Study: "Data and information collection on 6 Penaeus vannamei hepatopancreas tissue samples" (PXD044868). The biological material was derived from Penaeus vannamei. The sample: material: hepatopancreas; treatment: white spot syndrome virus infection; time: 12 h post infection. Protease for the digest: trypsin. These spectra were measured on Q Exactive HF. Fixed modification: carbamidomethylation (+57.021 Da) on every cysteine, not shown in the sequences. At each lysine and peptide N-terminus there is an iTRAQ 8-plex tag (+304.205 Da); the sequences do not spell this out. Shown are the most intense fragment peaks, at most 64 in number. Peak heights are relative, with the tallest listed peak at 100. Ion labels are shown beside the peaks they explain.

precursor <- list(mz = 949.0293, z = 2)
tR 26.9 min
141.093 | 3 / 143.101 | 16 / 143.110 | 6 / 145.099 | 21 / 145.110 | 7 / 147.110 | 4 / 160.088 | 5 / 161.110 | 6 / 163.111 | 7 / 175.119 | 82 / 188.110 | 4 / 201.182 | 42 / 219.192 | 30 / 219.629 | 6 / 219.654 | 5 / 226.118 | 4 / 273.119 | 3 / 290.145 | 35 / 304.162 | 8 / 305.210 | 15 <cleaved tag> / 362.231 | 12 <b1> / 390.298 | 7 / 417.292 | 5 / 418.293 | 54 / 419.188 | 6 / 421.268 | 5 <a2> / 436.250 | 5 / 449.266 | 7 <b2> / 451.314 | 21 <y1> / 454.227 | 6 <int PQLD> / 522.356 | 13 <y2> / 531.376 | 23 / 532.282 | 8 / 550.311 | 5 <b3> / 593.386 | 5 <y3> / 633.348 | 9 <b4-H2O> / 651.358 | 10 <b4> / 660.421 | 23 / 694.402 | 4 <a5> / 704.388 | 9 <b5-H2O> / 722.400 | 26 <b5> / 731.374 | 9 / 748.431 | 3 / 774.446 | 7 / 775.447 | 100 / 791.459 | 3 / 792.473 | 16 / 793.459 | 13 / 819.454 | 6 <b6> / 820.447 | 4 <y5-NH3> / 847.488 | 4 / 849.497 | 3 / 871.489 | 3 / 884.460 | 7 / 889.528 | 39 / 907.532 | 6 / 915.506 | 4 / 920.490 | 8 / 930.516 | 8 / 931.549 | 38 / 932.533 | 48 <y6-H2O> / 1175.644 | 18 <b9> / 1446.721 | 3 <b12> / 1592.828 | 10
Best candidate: GSTTAPQLDEAAK [high]
Modified residues: only the fixed ones
Elemental formula: C67[13C]14H137N21[15N]2O28
Monoisotopic mass: 1896.0414 Da
Mass error: +1.4 ppm
Intensity explained: 24%
Cleavages seen: 10 of 12
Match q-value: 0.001
Taxon: Penaeus vannamei
Neutral mass: 1896.044 Da
Order not shown by the fragments: Q7-D9